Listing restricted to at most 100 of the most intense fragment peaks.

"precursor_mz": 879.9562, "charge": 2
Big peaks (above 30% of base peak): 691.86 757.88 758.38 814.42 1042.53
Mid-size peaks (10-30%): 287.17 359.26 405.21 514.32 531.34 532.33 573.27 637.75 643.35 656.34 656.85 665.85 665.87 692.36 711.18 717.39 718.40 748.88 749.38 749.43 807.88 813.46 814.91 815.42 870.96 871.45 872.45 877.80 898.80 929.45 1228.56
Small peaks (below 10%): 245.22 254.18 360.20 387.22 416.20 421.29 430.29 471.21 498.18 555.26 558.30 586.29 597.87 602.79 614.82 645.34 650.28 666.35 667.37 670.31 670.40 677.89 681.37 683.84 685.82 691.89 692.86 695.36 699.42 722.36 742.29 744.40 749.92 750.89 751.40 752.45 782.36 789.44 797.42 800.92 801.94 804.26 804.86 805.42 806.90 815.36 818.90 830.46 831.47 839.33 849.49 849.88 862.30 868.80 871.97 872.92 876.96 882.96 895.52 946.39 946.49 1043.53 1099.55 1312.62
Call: TAAAEEEKVLGETANIL
Confidence in the match: confident
Modified residues: none; Monoisotopic mass: 1757.9047 Da; Precursor mass error: -3.9 ppm; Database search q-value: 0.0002; Protein: A-kinase anchor protein 12 (AKAP12, Q02952); Residues: 1422-1438
Annotation:
245.22 → y(2)
287.17 → a(4)
359.26 → y(3)
416.20 → a(5)
430.29 → y(4)
514.32 → y(5)-17
531.34 → y(5)
555.26 → b(6)-18
573.27 → b(6)
643.35 → y(6)-17
691.86 → b(14)-18(2+)
699.42 → y(7)-18
717.39 → y(7)
757.88 → b(15)(2+)
758.38 → y(14)(2+)
813.46 → y(8)-17 or b(8)-17
814.42 → b(16)(2+)
870.96 → prec-18(2+)
929.45 → b(9) or y(9)
1042.53 → b(10)
1043.53 → b(10) 13C
1099.55 → b(11)
1228.56 → b(12)
1312.62 → b(13)-17

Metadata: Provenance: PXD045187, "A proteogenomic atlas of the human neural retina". Sample: Homo sapiens. Protein cleavage by chymotrypsin. MS instrument: timsTOF Pro 2. MS2 resolution: low (0.5 m/z tolerance).